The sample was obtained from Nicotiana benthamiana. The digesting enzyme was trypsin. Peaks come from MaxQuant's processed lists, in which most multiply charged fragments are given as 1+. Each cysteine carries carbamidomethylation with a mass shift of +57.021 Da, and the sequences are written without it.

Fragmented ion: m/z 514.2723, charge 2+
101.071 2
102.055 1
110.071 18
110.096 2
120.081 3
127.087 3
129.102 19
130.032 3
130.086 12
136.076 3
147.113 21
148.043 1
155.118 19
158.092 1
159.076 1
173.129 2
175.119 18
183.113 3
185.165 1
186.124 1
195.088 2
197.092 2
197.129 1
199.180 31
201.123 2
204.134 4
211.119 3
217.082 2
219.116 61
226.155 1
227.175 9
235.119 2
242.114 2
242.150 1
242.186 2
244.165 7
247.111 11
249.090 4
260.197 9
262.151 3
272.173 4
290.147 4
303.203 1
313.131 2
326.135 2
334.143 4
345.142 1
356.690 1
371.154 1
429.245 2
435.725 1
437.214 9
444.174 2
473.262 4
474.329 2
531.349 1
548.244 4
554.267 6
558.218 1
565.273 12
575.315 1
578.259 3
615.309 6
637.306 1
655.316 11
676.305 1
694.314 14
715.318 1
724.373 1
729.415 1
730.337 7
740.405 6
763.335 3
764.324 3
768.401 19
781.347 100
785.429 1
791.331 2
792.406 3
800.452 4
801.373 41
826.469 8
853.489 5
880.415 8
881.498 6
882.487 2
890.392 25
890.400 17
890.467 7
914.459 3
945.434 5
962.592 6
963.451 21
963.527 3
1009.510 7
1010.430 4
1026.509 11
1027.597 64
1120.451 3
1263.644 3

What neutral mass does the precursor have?
Result 1026.530 Da; calc: (m/z − 1.00728) × 2.

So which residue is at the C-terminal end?
Lysine, i.e. K.

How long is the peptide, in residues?
It contains 10 residues.

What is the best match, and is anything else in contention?
LIADADANPK, near certain

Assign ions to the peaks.
y1-H2O 129.102 | y1-NH3 130.086 | y1 147.113 | a2 199.180 | y2-H2O 226.155 | b2 227.175 | y2 244.165 | y4 429.245 | y6 615.309 | y7 730.337 | y8 801.373 | y9 914.459

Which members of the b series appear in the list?
b2.